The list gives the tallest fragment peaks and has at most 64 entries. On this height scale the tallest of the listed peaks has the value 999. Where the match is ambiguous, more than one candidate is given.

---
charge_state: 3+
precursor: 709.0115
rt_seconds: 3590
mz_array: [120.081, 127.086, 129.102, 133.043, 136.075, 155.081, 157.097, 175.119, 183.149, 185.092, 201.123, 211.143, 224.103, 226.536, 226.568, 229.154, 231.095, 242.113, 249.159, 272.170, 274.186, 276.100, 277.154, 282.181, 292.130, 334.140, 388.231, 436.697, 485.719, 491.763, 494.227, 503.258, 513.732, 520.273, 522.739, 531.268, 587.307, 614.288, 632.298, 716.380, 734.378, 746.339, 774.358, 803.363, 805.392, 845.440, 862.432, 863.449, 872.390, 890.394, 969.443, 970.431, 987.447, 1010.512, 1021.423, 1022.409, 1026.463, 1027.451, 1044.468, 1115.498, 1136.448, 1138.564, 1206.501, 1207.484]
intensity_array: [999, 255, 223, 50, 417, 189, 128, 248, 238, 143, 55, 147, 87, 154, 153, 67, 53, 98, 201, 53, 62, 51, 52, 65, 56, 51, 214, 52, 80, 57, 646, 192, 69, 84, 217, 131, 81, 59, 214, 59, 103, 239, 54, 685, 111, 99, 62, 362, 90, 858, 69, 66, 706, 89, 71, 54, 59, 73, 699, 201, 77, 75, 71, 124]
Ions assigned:
120.081 Imm-F
127.086 internal-GP-CO
136.075 Imm-Y
155.081 internal-GP
157.097 internal-PS-CO
175.119 y1+
185.092 internal-PS
224.103 internal-GPS-H2O
231.095 internal-TE
242.113 internal-GPS
249.159 a2+
274.186 y2+
277.154 b2+
388.231 y3+
436.697 y8-H2O++
485.719 y9-NH3++
494.227 y9++
503.258 y4+
513.732 y10-H2O++
520.273 b4+
522.739 y10++
614.288 y5-H2O+
632.298 y5+
746.339 y6+
803.363 y7+
845.440 b7-H2O+
863.449 b7+
872.390 y8-H2O+
890.394 y8+
969.443 y9-H2O+
970.431 y9-NH3+
987.447 y9+
1010.512 b8+
1026.463 y10-H2O+
1027.451 y10-NH3+
1044.468 y10+
1115.498 y11+
1138.564 b10+
Best candidate: YLKDLTEFAGPSGNEDNVR 99%
Elemental formula: C92H141N25O33
Precursor mass error: +0.1 ppm
Explained intensity: 79%
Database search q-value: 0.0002
Protein match: M42 family peptidase (CBS1_04250, A0ABX5QRI4)
Location: 4-22
Species: Fervidobacterium changbaicum
Measured neutral mass: 2124.013 Da

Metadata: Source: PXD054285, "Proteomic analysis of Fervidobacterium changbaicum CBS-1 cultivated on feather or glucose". Species of origin: Fervidobacterium changbaicum. Cleaved with trypsin. Mass spectrometer: Orbitrap Exploris 480.